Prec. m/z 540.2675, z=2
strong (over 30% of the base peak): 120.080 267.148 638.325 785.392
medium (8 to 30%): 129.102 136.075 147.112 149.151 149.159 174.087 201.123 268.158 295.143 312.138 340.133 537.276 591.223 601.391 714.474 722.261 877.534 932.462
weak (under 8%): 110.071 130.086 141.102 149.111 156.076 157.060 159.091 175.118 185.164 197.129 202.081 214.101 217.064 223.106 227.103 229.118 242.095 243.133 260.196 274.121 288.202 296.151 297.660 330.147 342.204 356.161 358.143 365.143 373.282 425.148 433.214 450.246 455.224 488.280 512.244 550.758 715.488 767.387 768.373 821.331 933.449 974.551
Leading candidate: FFFTSFGAR
Reliability: very strong
Calculated monoisotopic mass: 1078.5236 Da | Mass error: -2.9 ppm | Explained intensity: 46% | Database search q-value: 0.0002 | Protein: Protein Aster-C (GRAMD1C, Q8IYS0) | Position in protein: 154-162 | Neutral mass: 1078.520 Da | Stretches of unproven order: F6-A8
Explained peaks: 175.12 -> y1, 450.25 -> y4, 537.28 -> y5, 638.33 -> y6, 785.39 -> y7, 932.46 -> y8, 295.14 -> b2, 433.21 -> y4-NH3, 767.39 -> y7-H2O, 768.37 -> y7-NH3, 267.15 -> a2, 120.08 -> immonium F
Further peaks fit a co-eluting peptide: NSYLEVLLK [z=2] - 147.11 -> y1, 202.08 -> b2, 260.20 -> y2, 365.14 -> b3, 373.28 -> y3, 601.39 -> y5, 714.47 -> y6, 877.53 -> y7

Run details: The material is from Homo sapiens. The sample: material: retinal pigment epithelium, organelle-enriched fraction; clinical group: early AMD (Minnesota Grading System stage 2). Enzymatic digestion was performed using trypsin. The instrument used was Orbitrap Fusion Lumos.